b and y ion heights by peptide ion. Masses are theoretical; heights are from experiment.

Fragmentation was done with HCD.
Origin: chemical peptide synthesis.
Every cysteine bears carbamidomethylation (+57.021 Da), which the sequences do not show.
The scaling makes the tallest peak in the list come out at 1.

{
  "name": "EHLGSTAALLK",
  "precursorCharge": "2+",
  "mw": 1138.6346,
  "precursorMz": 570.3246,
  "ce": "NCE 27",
  "peak_list": [[147.113, 0.29, "y_1"], [260.197, 0.19, "y_2"], [267.109, 1.00, "b_2"], [373.281, 0.06, "y_3"], [380.193, 0.46, "b_3"], [437.214, 0.04, "b_4"], [444.318, 0.04, "y_4"], [505.803, 0.42, "y_10^2+"], [515.355, 0.06, "y_5"], [616.403, 0.06, "y_6"], [703.435, 0.08, "y_7"], [760.456, 0.77, "y_8"], [767.368, 0.10, "b_8"], [873.540, 0.80, "y_9"], [880.452, 0.09, "b_9"]]
}

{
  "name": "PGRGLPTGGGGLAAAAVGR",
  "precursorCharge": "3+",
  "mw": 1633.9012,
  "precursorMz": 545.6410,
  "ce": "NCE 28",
  "peak_list": [[175.119, 0.03, "y_1"], [201.627, 0.01, "y_4^2+"], [232.140, 0.06, "y_2"], [237.145, 0.01, "y_5^2+"], [241.148, 0.01, "b_5^2+"], [272.664, 0.02, "y_6^2+"], [289.674, 0.04, "b_6^2+"], [308.182, 0.03, "y_7^2+"], [331.209, 0.09, "y_3"], [340.198, 0.04, "b_7^2+"], [364.724, 0.02, "y_8^2+"], [368.709, 0.03, "b_8^2+"], [397.219, 0.05, "b_9^2+"], [402.246, 0.27, "y_4"], [425.730, 0.12, "b_10^2+"], [454.241, 0.54, "b_11^2+"], [473.283, 0.54, "y_5"], [481.288, 0.14, "b_5"], [510.783, 0.39, "b_12^2+"], [544.320, 0.81, "y_6"], [546.301, 0.53, "b_13^2+"], [577.817, 0.04, "y_14^2+"], [581.820, 0.15, "b_14^2+"], [615.357, 1.00, "y_7"], [617.339, 0.09, "b_15^2+"], [652.857, 0.03, "b_16^2+"], [679.389, 0.05, "b_7"], [728.441, 0.08, "y_8"], [736.410, 0.06, "b_8"], [769.432, 0.02, "y_18^2+"], [785.463, 0.05, "y_9"], [793.432, 0.06, "b_9"], [842.484, 0.05, "y_10"], [850.453, 0.08, "b_10"], [899.506, 0.04, "y_11"], [907.474, 0.46, "b_11"], [956.527, 0.06, "y_12"], [1020.559, 0.11, "b_12"], [1057.575, 0.02, "y_13"], [1091.596, 0.02, "b_13"]]
}

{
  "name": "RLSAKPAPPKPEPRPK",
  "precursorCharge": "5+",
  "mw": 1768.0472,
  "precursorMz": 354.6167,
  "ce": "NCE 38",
  "peak_list": [[147.113, 0.08, "y_1"], [179.116, 0.01, "b_3^2+"], [244.166, 0.18, "y_2"], [249.163, 0.15, "y_4^2+"], [270.192, 0.07, "b_2"], [327.208, 0.26, "b_6^2+"], [357.224, 0.19, "b_3"], [362.211, 0.07, "y_6^2+"], [362.727, 0.41, "b_7^2+"], [400.267, 0.60, "y_3"], [411.253, 0.05, "b_8^2+"], [426.259, 0.03, "y_7^2+"], [428.262, 0.27, "b_4"], [474.785, 0.01, "y_8^2+"], [497.319, 1.00, "y_4"], [523.311, 0.06, "y_9^2+"], [556.357, 0.30, "b_5"], [626.362, 0.10, "y_5"], [653.409, 0.04, "b_6"], [723.415, 0.39, "y_6"], [851.510, 0.04, "y_7"], [948.562, 0.09, "y_8"]]
}

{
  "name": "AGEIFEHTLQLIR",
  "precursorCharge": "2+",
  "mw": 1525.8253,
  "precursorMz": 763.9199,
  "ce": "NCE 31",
  "peak_list": [[129.066, 0.19, "b_2"], [175.119, 0.35, "y_1"], [258.108, 0.95, "b_3"], [288.203, 0.12, "y_2"], [371.193, 0.27, "b_4"], [401.287, 0.15, "y_3"], [440.772, 0.22, "y_7^2+"], [505.293, 0.09, "y_8^2+"], [518.261, 0.09, "b_5"], [529.346, 0.19, "y_4"], [578.827, 0.38, "y_9^2+"], [620.322, 0.02, "b_11^2+"], [635.369, 0.34, "y_10^2+"], [642.430, 0.27, "y_5"], [647.304, 0.09, "b_6"], [699.891, 0.12, "y_11^2+"], [728.401, 0.16, "y_12^2+"], [743.477, 0.62, "y_6"], [784.362, 0.17, "b_7"], [880.536, 1.00, "y_7"], [885.410, 0.10, "b_8"], [998.494, 0.05, "b_9"], [1009.579, 0.72, "y_8"], [1126.553, 0.10, "b_10"], [1156.647, 0.85, "y_9"], [1239.637, 0.07, "b_11"], [1269.731, 0.07, "y_10"], [1352.721, 0.06, "b_12"]]
}

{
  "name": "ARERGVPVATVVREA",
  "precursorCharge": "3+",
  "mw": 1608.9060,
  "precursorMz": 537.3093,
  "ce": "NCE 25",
  "peak_list": [[219.098, 0.23, "y_2"], [257.148, 0.40, "b_4^2+"], [285.659, 0.30, "b_5^2+"], [335.193, 0.67, "b_6^2+"], [357.188, 0.34, "b_3"], [433.254, 0.43, "b_8^2+"], [468.772, 0.23, "b_9^2+"], [471.274, 0.86, "y_9^2+"], [474.267, 0.60, "y_4"], [513.289, 0.47, "b_4"], [519.296, 0.72, "b_10^2+"], [568.830, 0.87, "b_11^2+"], [573.336, 0.51, "y_5"], [618.365, 0.51, "b_12^2+"], [627.370, 0.69, "y_12^2+"], [674.383, 0.78, "y_6"], [691.891, 0.41, "y_13^2+"], [745.420, 1.00, "y_7"], [941.541, 0.35, "y_9"]]
}

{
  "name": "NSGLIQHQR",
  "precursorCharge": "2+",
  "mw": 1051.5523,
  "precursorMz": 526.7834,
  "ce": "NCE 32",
  "peak_list": [[175.119, 0.17, "y_1"], [202.082, 0.59, "b_2"], [259.104, 0.54, "b_3"], [284.651, 0.02, "y_4^2+"], [303.178, 0.30, "y_2"], [341.193, 0.14, "y_5^2+"], [372.188, 0.32, "b_4"], [397.735, 0.09, "y_6^2+"], [426.246, 0.38, "y_7^2+"], [440.236, 0.51, "y_3"], [469.762, 0.54, "y_8^2+"], [485.272, 0.06, "b_5"], [568.295, 0.96, "y_4"], [613.330, 0.02, "b_6"], [681.379, 1.00, "y_5"], [750.389, 0.03, "b_7"], [794.463, 0.24, "y_6"], [851.485, 0.64, "y_7"], [878.448, 0.02, "b_8"], [938.517, 0.09, "y_8"]]
}

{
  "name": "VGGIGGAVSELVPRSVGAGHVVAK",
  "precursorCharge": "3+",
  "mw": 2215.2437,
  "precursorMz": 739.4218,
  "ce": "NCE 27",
  "peak_list": [[147.113, 0.04, "y_1"], [157.097, 0.07, "b_2"], [214.119, 0.13, "b_3"], [218.150, 0.02, "y_2"], [317.218, 0.03, "y_3"], [327.203, 0.08, "b_4"], [384.224, 0.03, "b_5"], [416.287, 0.01, "y_4"], [441.246, 0.01, "b_6"], [512.283, 0.03, "b_7"], [589.344, 0.10, "y_12^2+"], [610.367, 0.01, "y_6"], [611.351, 0.03, "b_8"], [638.878, 0.06, "y_13^2+"], [695.420, 0.04, "y_14^2+"], [739.920, 0.13, "b_16^2+"], [759.941, 0.06, "y_15^2+"], [803.457, 0.28, "y_16^2+"], [803.949, 0.22, "b_18^2+"], [852.991, 0.25, "y_17^2+"], [888.510, 0.10, "y_18^2+"], [917.021, 0.27, "y_19^2+"], [924.526, 0.01, "y_10"], [940.510, 0.01, "b_11"], [945.531, 1.00, "y_20^2+"], [1002.073, 0.03, "y_21^2+"], [1030.584, 0.07, "y_22^2+"], [1039.578, 0.01, "b_12"], [1059.095, 0.09, "y_23^2+"], [1177.680, 0.03, "y_12"]]
}

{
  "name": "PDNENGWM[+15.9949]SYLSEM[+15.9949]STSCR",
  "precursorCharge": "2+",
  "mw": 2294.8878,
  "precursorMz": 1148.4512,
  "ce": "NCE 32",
  "peak_list": [[175.119, 0.10, "y_1"], [213.087, 0.13, "b_2"], [327.130, 0.58, "b_3"], [422.182, 0.40, "y_3"], [456.173, 0.22, "b_4"], [523.229, 0.14, "y_4"], [570.215, 0.23, "b_5"], [610.261, 0.18, "y_5"], [757.297, 0.19, "y_6"], [973.371, 1.00, "y_8"], [1086.455, 0.59, "y_9"], [1249.519, 0.43, "y_10"], [1336.551, 0.69, "y_11"], [1483.586, 0.18, "y_12"], [1726.687, 0.15, "y_14"]]
}

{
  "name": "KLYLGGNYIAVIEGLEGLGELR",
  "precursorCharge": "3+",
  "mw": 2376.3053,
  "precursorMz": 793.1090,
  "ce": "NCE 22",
  "peak_list": [[175.119, 0.10, "y_1"], [288.203, 0.13, "y_2"], [417.246, 0.26, "y_3"], [474.267, 0.62, "y_4"], [536.785, 0.09, "y_10^2+"], [547.306, 0.19, "b_10^2+"], [587.351, 0.17, "y_5"], [593.327, 0.16, "y_11^2+"], [596.840, 0.50, "b_11^2+"], [644.373, 1.00, "y_6"], [653.382, 0.33, "b_12^2+"], [717.903, 0.28, "b_13^2+"], [746.414, 0.53, "b_14^2+"], [746.420, 0.53, "b_7"], [773.415, 0.54, "y_7"], [802.956, 0.26, "b_15^2+"], [867.477, 0.32, "b_16^2+"], [886.499, 0.15, "y_8"], [895.988, 0.42, "b_17^2+"], [909.483, 0.07, "b_8"], [943.521, 0.72, "y_9"], [952.530, 0.11, "b_18^2+"], [1022.567, 0.10, "b_9"], [1045.562, 0.09, "b_20^2+"], [1072.563, 0.42, "y_10"], [1093.604, 0.17, "b_10"], [1185.647, 0.16, "y_11"], [1192.672, 0.36, "b_11"], [1305.757, 0.15, "b_12"]]
}

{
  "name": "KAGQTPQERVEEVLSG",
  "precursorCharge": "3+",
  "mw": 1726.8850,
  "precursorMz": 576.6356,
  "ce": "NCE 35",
  "peak_list": [[163.071, 0.74, "y_2"], [200.139, 0.05, "b_2"], [257.161, 0.02, "b_3"], [276.155, 0.04, "y_3"], [385.219, 0.02, "b_4"], [486.267, 0.07, "b_5"], [498.765, 0.04, "b_9^2+"], [548.299, 0.05, "b_10^2+"], [612.820, 0.18, "b_11^2+"], [677.341, 1.00, "b_12^2+"], [711.378, 0.03, "b_7"], [726.876, 0.69, "b_13^2+"], [783.418, 0.11, "b_14^2+"], [840.421, 0.04, "b_8"], [1353.676, 0.03, "b_12"]]
}